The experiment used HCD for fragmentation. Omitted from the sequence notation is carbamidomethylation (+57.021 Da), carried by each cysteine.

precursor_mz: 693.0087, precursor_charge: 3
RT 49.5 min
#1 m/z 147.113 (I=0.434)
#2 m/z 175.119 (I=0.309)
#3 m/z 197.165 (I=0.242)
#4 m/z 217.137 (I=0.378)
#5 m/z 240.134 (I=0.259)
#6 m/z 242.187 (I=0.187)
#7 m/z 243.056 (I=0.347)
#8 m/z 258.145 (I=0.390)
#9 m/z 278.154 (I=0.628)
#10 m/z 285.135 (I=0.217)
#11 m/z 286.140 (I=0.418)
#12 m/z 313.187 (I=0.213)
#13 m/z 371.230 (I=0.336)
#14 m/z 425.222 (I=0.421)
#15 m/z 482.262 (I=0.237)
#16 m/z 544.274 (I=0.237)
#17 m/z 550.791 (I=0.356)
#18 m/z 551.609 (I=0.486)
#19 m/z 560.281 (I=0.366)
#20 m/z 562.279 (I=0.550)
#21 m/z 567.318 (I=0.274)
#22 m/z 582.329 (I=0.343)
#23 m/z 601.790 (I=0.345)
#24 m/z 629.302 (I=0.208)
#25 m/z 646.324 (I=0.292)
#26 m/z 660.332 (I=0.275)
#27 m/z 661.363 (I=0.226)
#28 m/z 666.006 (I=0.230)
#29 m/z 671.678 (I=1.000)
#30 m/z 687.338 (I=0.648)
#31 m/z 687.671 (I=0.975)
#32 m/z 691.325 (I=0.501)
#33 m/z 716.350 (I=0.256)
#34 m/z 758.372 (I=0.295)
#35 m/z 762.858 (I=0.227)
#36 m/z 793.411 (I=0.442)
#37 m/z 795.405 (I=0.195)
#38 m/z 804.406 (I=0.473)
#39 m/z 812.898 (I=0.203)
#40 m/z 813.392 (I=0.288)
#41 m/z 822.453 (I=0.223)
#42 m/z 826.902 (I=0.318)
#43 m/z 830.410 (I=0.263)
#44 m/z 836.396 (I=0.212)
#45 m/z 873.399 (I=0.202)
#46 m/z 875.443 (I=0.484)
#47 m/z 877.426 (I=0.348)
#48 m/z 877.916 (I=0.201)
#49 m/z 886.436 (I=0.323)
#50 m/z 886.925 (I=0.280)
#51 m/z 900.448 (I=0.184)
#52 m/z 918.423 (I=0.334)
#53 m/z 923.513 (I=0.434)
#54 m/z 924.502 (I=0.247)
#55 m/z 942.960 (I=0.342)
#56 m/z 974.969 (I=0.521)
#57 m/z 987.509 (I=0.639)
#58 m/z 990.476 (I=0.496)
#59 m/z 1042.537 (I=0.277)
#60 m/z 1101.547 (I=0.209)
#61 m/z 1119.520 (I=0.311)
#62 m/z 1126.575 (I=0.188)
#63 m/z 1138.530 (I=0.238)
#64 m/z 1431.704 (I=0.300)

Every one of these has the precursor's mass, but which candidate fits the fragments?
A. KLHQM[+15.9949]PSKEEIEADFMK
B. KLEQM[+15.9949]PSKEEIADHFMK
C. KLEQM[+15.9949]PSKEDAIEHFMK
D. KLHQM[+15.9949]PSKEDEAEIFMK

Select C (KLEQM[+15.9949]PSKEDAIEHFMK).

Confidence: 99%
Annotation: 147.113 is y1 | 278.154 is y2 | 425.222 is y3 | 562.279 is y4 | 691.325 is y5 | 804.406 is y6 | 875.443 is y7 | 990.476 is y8 | 1119.520 is y9 | 1431.704 is y12 | 716.350 is y12++ | 918.423 is y15++ | 974.969 is y16++ | 242.187 is b2 | 371.230 is b3 | 646.324 is b5 | 830.410 is b7 | 544.274 is b9++ | 601.790 is b10++ | 758.372 is b13++ | 826.902 is b14++ | 900.448 is b15++ | 942.960 is y16-CH4SO++ | 482.262 is b4-NH3 | 582.329 is b5-CH4SO | 629.302 is b5-NH3 | 813.392 is b7-NH3 | 671.678 is precursor-CH4SO+++ | 687.338 is precursor-NH3+++ | 240.134 is int. KE-H2O | 258.145 is int. KE | 285.135 is int. HF | 313.187 is int. PSK | 687.671 is precursor-NH3+++ isotope